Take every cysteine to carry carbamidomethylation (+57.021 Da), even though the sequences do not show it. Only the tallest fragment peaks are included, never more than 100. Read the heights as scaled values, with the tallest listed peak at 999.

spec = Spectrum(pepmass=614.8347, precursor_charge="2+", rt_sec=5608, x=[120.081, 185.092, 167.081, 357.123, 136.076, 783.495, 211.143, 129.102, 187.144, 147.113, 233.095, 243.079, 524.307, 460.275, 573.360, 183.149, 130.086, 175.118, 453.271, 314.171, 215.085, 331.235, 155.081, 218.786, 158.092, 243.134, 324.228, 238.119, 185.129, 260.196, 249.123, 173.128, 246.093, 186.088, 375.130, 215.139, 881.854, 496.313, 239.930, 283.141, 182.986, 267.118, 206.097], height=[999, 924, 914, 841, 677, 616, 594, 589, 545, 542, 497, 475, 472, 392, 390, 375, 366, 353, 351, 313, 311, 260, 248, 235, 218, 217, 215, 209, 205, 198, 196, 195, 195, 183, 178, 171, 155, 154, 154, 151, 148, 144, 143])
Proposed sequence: EMNAPLIEAIK (firm, 99%)
Mods: none
Error: +1.3 ppm
Cleavages seen: 7 of 10
Protein: Exported protein (PMI3386, B4F287)
Residues: 76-86
Measured neutral mass: 1227.655 Da
Peak assignments: 129.102 [y1-H2O], 130.086 [y1-NH3], 147.113 [y1], 233.095 [a2], 243.079 [b2-H2O], 260.196 [y2], 283.141 [int NAP], 314.171 [int IEA], 324.228 [int PLI], 331.235 [y3], 357.123 [b3-H2O], 375.130 [b3], 453.271 [int PLIE], 460.275 [y4], 524.307 [int PLIEA], 573.360 [y5], 783.495 [y7]

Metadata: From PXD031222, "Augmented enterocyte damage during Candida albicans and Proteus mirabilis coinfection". Organisms in this study: Candida albicans and Proteus mirabilis HI4320. Recorded for this sample: strain: HI4320; medium: KBM cell culture medium; treatment: none (unconditioned medium); time: 5 h. Proteolytic enzyme: trypsin. The measurements were made on Q Exactive HF.